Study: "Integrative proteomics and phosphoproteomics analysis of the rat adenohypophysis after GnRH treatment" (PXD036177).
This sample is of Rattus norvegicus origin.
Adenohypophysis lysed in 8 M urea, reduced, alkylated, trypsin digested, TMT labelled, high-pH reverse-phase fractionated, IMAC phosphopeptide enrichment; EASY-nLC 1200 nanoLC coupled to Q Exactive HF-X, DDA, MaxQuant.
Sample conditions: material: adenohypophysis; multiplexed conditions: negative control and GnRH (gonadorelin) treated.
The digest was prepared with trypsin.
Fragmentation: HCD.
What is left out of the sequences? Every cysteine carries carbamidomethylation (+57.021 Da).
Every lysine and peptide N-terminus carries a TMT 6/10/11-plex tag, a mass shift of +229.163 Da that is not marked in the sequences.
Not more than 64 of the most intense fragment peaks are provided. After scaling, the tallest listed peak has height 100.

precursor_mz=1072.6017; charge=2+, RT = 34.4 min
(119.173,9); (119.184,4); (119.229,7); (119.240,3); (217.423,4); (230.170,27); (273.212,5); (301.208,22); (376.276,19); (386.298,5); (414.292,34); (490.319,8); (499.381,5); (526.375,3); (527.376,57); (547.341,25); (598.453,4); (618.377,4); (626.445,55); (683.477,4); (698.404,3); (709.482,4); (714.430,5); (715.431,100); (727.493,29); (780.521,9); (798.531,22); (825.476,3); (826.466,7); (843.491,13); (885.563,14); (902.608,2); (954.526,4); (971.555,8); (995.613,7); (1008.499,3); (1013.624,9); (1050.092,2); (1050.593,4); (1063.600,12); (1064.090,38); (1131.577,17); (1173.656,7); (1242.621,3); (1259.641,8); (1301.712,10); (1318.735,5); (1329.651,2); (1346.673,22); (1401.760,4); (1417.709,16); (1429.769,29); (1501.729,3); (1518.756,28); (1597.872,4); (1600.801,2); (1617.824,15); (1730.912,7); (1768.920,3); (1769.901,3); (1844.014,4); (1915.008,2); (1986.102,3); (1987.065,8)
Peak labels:
mz,ion
376.28,y1 +K
490.32,y2 +N
547.34,y3 +G
618.38,y4 +A
715.43,y5 +P
843.49,y6 +Q
971.56,y7 +Q
1131.58,y8 +C
1259.64,y9 +Q
1346.67,y10 +S
1417.71,y11 +A
1518.76,y12 +T
1617.82,y13 +V
1730.91,y14 +L
301.21,b1 +A
414.29,b2 +L
527.38,b3 +L
626.45,b4 +V
727.49,b5 +T
798.53,b6 +A
885.56,b7 +S
1013.62,b8 +Q
1173.66,b9 +C
1301.71,b10 +Q
1429.77,b11 +Q
1597.87,b13 +PA
1768.92,b15 +GN
698.40,y5-NH3
826.47,y6-NH3
954.53,y7-NH3
1242.62,y9-NH3
1329.65,y10-NH3
1501.73,y12-NH3
1600.80,y13-NH3
709.48,b5-H2O
780.52,b6-H2O
995.61,b8-H2O
273.21,a1
386.30,a2
499.38,a3
598.45,a4
1063.60,precursor-H2O^2
1064.09,precursor-NH3^2
230.17,cleaved tag
Interpretation: ALLVTASQCQQPAGNK
Chance of being right: 99%
Modifications: only the fixed ones | Monoisotopic mass: 2143.1825 Da | Mass error: +3.0 ppm | Matched intensity: 90% | Cleavages seen: 15 of 15 | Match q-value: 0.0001 | Source protein: Adenylyl cyclase-associated protein 1 (Cap1, Q08163) | Protein's organism: Rattus norvegicus | Precursor neutral mass: 2143.189 Da | Residues the ladder does not order: none